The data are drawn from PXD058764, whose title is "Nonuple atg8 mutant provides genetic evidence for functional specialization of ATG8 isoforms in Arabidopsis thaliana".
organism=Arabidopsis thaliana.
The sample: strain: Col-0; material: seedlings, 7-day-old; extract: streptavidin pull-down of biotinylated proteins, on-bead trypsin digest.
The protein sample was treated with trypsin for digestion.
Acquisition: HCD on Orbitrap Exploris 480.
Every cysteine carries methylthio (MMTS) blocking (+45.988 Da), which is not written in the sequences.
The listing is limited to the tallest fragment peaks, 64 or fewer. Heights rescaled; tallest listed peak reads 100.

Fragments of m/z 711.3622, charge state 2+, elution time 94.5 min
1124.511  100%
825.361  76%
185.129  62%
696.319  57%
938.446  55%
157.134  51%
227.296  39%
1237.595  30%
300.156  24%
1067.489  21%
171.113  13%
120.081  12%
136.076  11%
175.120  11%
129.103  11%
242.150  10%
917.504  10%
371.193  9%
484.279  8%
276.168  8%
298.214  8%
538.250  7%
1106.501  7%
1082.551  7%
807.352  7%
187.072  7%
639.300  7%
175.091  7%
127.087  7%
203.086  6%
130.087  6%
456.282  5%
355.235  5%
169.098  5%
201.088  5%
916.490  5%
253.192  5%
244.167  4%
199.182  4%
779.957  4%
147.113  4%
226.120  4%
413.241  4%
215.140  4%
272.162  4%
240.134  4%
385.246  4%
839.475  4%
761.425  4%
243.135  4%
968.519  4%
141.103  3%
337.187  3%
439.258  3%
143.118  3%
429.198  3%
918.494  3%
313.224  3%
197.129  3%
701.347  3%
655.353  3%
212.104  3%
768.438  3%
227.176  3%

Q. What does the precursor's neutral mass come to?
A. Applying (m/z − 1.00728) × 2 yields 1420.710 Da.

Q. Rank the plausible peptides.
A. ALLGEIEGTCITR
Probability: 0.99

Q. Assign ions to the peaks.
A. 175.120 (y1), 276.168 (y2), 538.250 (y4), 639.300 (y5), 696.319 (y6), 825.361 (y7), 938.446 (y8), 1067.489 (y9), 1124.511 (y10), 1237.595 (y11), 185.129 (b2), 298.214 (b3), 355.235 (b4), 484.279 (b5), 807.352 (y7-H2O), 1106.501 (y10-H2O), 157.134 (a2), 456.282 (a5), 143.118 (int(LG-CO)), 171.113 (int(LG)), 187.072 (int(GE)), 197.129 (int(IT-H2O)), 199.182 (int(LL-CO)), 215.140 (int(IT)), 227.176 (int(LL)), 243.135 (int(EI)), 300.156 (int(LGE)), 413.241 (int(LLGE)), 429.198 (int(GEIE))

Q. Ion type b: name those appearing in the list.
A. b2, b3, b4 and b5.